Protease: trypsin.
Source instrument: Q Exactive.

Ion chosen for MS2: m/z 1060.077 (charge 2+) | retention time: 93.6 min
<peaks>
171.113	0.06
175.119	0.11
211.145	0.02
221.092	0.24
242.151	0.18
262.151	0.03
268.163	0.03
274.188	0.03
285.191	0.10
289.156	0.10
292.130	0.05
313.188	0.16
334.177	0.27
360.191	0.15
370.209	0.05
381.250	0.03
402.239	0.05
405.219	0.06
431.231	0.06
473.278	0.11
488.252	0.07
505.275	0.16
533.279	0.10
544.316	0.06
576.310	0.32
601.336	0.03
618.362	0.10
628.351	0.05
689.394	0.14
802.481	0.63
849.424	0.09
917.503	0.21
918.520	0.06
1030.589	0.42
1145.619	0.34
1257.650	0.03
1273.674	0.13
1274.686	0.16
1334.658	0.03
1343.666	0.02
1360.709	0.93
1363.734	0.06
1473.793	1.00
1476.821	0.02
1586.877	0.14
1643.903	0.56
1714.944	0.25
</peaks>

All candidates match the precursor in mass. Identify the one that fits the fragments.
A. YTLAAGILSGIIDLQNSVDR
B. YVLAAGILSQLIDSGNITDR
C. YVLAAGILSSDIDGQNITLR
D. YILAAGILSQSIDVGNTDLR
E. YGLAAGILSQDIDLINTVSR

Option E. Matched b and y ion counts: 2 for A, 1 for B, 1 for C, 2 for D and 18 for E.

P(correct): 0.99
Fragment assignments: GL internal at 171.11, y1+ at 175.12, b2+ at 221.09, GLA internal at 242.15, y2+ at 262.15, GLAA internal at 313.19, b3+ at 334.18, b4+ at 405.22, a6+ at 505.28, b6+ at 533.28, y5+ at 576.31, b7-H2O+ at 628.35, y6+ at 689.39, y7+ at 802.48, y8+ at 917.50, y9+ at 1030.59, y10+ at 1145.62, y11+ at 1273.67, y11+ isotope at 1274.69, y12+ at 1360.71, y13+ at 1473.79, y14+ at 1586.88, y15+ at 1643.90, y16+ at 1714.94